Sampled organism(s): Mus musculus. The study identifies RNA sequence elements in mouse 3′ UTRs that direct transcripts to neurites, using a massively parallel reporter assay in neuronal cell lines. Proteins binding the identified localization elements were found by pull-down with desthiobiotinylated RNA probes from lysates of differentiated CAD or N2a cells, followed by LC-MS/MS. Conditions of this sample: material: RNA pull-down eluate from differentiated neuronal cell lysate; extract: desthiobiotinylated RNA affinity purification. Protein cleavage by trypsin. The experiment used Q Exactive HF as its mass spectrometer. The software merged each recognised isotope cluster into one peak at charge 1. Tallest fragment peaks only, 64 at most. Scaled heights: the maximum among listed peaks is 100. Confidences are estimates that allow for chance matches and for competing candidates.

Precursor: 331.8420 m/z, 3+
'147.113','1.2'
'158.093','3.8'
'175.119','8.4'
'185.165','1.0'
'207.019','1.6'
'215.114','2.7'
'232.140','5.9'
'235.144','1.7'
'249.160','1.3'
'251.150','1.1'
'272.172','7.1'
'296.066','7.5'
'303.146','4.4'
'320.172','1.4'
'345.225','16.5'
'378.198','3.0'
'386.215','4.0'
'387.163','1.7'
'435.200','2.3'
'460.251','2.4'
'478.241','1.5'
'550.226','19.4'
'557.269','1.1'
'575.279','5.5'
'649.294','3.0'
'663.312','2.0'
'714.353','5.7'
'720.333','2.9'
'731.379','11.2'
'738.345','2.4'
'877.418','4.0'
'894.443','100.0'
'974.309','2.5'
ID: VYRDDIGR, probability 0.99
Chemical formula: C42H68N14O14
Calculated mass: 992.5039 Da
Backbone bonds with an ion: 7 of 7
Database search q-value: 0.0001
From protein: AP-2 complex subunit mu (Ap2m1, P84091)
Residues: 19-26
Precursor neutral mass: 992.504 Da
Residues the ladder does not order: none
Fragment matches:
mz,ion
158.093,y1-NH3
175.119,y1
215.114,y2-NH3
232.140,y2
235.144,a2
320.172,internal-YR
345.225,y3
387.163,internal-RDD
435.200,internal-YRD
460.251,y4
550.226,internal-YRDD
557.269,y5-H2O
575.279,y5
649.294,b5
714.353,y6-NH3
731.379,y6
877.418,y7-NH3
894.443,y7